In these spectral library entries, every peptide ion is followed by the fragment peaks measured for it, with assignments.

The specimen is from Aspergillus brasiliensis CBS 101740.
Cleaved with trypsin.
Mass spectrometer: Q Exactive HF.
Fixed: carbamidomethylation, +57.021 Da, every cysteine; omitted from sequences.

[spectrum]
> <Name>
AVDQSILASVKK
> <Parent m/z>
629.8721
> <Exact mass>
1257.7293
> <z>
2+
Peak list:
101.071 (I=5.3) [imm. Q] 105.988 (I=3.4) 110.072 (I=4.6) 120.081 (I=6.3) 121.635 (I=4.6) 129.102 (I=46.0) [y1-H2O] 130.086 (I=9.3) [y1-NH3] 133.060 (I=8.4)
136.076 (I=3.9) 143.118 (I=100.0) [a2] 147.113 (I=13.1) [y1] 171.113 (I=48.5) [b2] 173.128 (I=3.6) [internal SI-CO] 175.119 (I=9.8) 201.123 (I=3.4) [internal SI] 215.103 (I=3.6) [internal VD]
227.066 (I=4.2) 228.169 (I=5.8) [internal VK] 244.093 (I=18.5) [internal DQ] 244.123 (I=3.0) 275.207 (I=16.3) [y2] 286.140 (I=17.1) [b3] 288.204 (I=11.0) 303.165 (I=8.9)
313.113 (I=10.6) [internal DQS-H2O] 331.124 (I=6.3) [internal DQS] 353.220 (I=4.4) 374.276 (I=5.5) [y3] 387.270 (I=3.6) 388.173 (I=3.3) 461.308 (I=17.9) [y4] 478.301 (I=7.1) [y9-H2O^2]
478.793 (I=10.6) [y9-NH3^2] 501.234 (I=4.6) [b5] 502.300 (I=5.1) 532.345 (I=20.9) [y5] 544.815 (I=8.9) [y10^2] 545.323 (I=4.7) 645.428 (I=28.1) [y6] 674.345 (I=6.1)
758.515 (I=19.2) [y7] 773.411 (I=8.2) 845.547 (I=43.2) [y8] 886.507 (I=4.6) 956.568 (I=9.2) [y9-NH3] 973.608 (I=8.7) [y9] 974.595 (I=5.4) 1070.630 (I=4.5) [y10-H2O]
1071.597 (I=4.4) [y10-NH3] 1088.631 (I=44.8) [y10] 1129.625 (I=8.6) 1130.608 (I=4.7)
Match confidence: 99%

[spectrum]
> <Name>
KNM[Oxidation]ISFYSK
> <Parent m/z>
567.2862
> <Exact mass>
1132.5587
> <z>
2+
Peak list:
84.081 (I=47.4) [imm. K-NH3] 86.097 (I=11.9) [imm. L/I] 87.305 (I=10.5) 91.374 (I=11.3) 129.102 (I=77.4) [y1-H2O] 136.076 (I=69.1) [imm. Y] 140.803 (I=12.5) 147.112 (I=28.1) [y1]
169.965 (I=11.0) 171.113 (I=21.4) 197.164 (I=16.2) 214.026 (I=12.2) 216.133 (I=14.8) [y2-H2O] 221.127 (I=16.0) 234.144 (I=100.0) [y2] 302.575 (I=29.6)
302.618 (I=27.5) 317.465 (I=11.2) 334.173 (I=11.8) 395.409 (I=12.5) 397.207 (I=91.0) [y3] 421.207 (I=14.8) 468.242 (I=25.6) 507.104 (I=11.3)
549.299 (I=18.8) 779.290 (I=11.8) 892.377 (I=31.3) 1005.453 (I=14.2) [y8]
Match confidence: 85%

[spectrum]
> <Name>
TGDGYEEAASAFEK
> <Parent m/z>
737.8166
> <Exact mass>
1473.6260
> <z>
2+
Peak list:
121.630 (I=31.4) 124.117 (I=32.5) 129.102 (I=62.9) [y1-H2O] 136.075 (I=56.4) [imm. Y] 147.112 (I=41.3) [y1] 159.076 (I=45.2) [b2] 210.568 (I=27.6) 217.325 (I=28.5)
256.091 (I=32.0) [b3-H2O] 274.101 (I=32.5) [b3] 340.579 (I=26.6) 392.143 (I=31.1) 423.223 (I=45.5) [y3] 447.153 (I=26.0) 476.175 (I=31.2) [b5-H2O] 516.802 (I=33.0)
581.292 (I=48.6) [y5] 723.367 (I=57.8) [y7] 852.402 (I=70.6) [y8] 904.457 (I=27.7) 981.438 (I=100.0) [y9] 1337.342 (I=30.7) 1462.608 (I=28.1)
Match confidence: 90%

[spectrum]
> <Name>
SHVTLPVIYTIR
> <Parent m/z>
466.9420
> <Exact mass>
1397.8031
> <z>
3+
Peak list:
101.071 (I=4.5) 107.745 (I=4.7) 110.071 (I=7.6) [imm. H] 110.736 (I=2.8) 112.087 (I=3.7) [imm. R-NH3] 116.071 (I=4.9) 116.167 (I=2.8) 120.081 (I=68.1)
121.632 (I=3.3) 127.087 (I=3.5) 130.074 (I=3.3) 136.076 (I=11.8) [imm. Y] 142.086 (I=5.2) 158.092 (I=3.8) [y1-NH3] 158.870 (I=4.3) 165.101 (I=19.8)
169.134 (I=4.0) 175.118 (I=22.0) [y1] 183.150 (I=3.0) 187.107 (I=65.2) 215.102 (I=23.1) 215.139 (I=4.4) 221.643 (I=3.2) 225.098 (I=14.4) [b2]
229.133 (I=3.1) 232.140 (I=3.5) 255.146 (I=5.7) 259.107 (I=5.2) 270.396 (I=3.0) 272.170 (I=16.4) 276.133 (I=21.3) 276.665 (I=3.2) [y4^2]
288.202 (I=4.6) [y2] 302.617 (I=7.3) 324.167 (I=7.6) [b3] 345.225 (I=3.5) 362.172 (I=4.2) 371.239 (I=7.7) [y3-H2O] 379.208 (I=4.8) 389.248 (I=15.3) [y3]
396.164 (I=3.5) 402.523 (I=3.6) 407.202 (I=9.4) [b4-H2O] 408.535 (I=5.1) 424.263 (I=4.2) [b8^2] 425.208 (I=5.4) [b4] 442.277 (I=100.0) 472.287 (I=12.1)
494.273 (I=3.5) 510.311 (I=4.1) 520.285 (I=21.2) [b5-H2O] 521.295 (I=4.5) 538.300 (I=27.5) [b5] 543.325 (I=7.7) 552.314 (I=38.3) [y4] 561.765 (I=5.1)
570.335 (I=12.6) 574.775 (I=3.6) 646.862 (I=3.3) 665.398 (I=30.7) [y5] 717.401 (I=42.5) 734.417 (I=6.1) [b7] 764.458 (I=6.3) [y6]
Match confidence: 99%